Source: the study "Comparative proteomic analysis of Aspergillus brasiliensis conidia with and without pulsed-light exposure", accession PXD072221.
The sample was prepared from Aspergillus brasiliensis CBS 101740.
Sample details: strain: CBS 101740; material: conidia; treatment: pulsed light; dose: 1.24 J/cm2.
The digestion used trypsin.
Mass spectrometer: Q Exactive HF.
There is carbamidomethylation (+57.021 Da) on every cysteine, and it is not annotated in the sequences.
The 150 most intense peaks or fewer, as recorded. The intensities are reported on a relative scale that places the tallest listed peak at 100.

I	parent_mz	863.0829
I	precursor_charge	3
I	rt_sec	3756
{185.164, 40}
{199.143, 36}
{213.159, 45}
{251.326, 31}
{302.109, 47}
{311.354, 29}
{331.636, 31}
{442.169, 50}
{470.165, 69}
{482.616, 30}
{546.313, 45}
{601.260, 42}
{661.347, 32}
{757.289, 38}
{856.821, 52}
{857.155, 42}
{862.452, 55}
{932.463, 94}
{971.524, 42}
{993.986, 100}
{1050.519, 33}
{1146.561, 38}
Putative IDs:
#1 EGDWILFTHEGGVDVGDVDAKAEK, probability 0.60
#2 other, probability 0.40
Precursor neutral mass: 2586.227 Da
Peak annotations: 470.17 b4-18, 601.26 b5, 661.35 y6, 932.46 y9, 993.99 y19^2+, 1050.52 y20^2+, 1146.56 y11